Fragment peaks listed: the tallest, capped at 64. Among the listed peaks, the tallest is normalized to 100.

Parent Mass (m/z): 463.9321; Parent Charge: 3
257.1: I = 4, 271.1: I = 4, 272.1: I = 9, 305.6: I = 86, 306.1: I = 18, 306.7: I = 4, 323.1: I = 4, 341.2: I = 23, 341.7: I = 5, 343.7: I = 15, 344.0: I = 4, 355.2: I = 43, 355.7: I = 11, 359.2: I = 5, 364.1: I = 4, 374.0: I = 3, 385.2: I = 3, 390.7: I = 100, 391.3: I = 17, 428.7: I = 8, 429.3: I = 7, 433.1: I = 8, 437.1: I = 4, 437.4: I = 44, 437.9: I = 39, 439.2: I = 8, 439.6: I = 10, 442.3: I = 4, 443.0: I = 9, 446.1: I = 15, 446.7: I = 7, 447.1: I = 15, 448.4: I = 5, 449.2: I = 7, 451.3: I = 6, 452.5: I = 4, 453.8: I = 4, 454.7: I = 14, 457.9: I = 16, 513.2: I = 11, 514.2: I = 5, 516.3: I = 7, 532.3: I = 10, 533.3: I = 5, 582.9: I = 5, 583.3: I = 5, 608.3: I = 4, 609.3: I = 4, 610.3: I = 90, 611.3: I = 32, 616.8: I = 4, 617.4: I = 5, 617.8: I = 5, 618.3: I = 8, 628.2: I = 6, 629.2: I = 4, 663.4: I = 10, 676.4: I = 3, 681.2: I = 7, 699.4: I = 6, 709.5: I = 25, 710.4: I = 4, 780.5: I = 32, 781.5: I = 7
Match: (+304.21)-GTFVAPPPSGR
Estimated probability: 0.90
PTMs: a TMTpro tag on the N-terminus
Formula: C57[13C]7H101N15[15N]2O17
Error: +0.6 ppm
Bonds covered: 3 of 10
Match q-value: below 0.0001
Taxon: Streptomyces formicae
Observed mass: 1388.774 Da
Residues the ladder does not order: G1-V4, P7-R11
Peak identities:
305.6 → y6++
341.2 → y7++
390.7 → y8++ or b5++
439.6 → b6++
457.9 → p-H2O+++
513.2 → y5
514.2 → y5 M+1
610.3 → y6 or b3
709.5 → b4
710.4 → b4 M+1
780.5 → y8 or b5

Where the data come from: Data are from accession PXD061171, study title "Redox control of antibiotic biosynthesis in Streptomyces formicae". Sample origin: Streptomyces formicae. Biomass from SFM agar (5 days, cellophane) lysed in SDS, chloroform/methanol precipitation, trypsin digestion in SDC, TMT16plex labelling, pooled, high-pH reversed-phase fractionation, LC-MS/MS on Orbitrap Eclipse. Recorded for this sample: material: whole-cell biomass; medium: SFM agar; time: 5 days growth. The digest was prepared with trypsin. The peptide ions were fragmented by CID; the mass spectrometer was Orbitrap Eclipse. Expect fragment mass errors of up to 0.5 m/z.